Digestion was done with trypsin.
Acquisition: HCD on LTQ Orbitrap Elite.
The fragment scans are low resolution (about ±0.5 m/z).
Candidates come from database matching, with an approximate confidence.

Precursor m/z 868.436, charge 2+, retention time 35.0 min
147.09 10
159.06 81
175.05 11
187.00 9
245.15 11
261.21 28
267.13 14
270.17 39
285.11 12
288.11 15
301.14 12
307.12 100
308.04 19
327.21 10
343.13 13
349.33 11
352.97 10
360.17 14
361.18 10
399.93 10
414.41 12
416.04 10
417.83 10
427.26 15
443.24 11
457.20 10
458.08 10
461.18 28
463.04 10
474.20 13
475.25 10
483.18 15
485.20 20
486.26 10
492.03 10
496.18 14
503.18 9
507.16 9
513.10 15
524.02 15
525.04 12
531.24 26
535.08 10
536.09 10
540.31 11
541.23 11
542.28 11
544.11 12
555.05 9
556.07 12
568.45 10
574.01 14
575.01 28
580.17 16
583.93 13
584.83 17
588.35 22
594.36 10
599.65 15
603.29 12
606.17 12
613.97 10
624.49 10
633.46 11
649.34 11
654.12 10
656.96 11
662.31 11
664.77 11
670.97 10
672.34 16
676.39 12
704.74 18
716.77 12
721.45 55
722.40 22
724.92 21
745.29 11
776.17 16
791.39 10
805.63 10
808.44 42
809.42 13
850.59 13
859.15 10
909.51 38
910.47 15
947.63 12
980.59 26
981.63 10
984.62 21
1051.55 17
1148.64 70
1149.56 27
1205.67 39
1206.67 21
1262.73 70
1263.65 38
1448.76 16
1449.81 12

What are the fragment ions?
y2 +NK (261.21) | y3 +V (360.17) | y4 +T (461.18) | y5 +Y (624.49) | y6 +P (721.45) | y7 +S (808.44) | y8 +T (909.51) | y9 +A (980.59) | y10 +A (1051.55) | y11 +P (1148.64) | y11^2 (575.01) | y12 +G (1205.67) | y13 +G (1262.73) | y14 +W (1448.76) | y14^2 (724.92) | b2 +SS (175.05) | b3 +I (288.11) | b4 +W (474.20) | b5 +G (531.24) | b6 +G (588.35) | b3-H2O (270.17) | a2 or y1 (147.09) | imm W (159.06) | y6+i (722.40) | y9+i (981.63) | y11+i (1149.56) | y12+i (1206.67) | y13+i (1263.65) | y14+i (1449.81)

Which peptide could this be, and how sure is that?
SSIWGGPAATSPYTVNK
Chance of being right: 0.99
Other contenders: none in contention

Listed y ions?
y2, y3, y4, y5, y6, y7, y8, y9, y10, y11, y12, y13 and y14.

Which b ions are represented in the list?
b2, b3, b4, b5 and b6.

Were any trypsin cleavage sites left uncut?
Zero.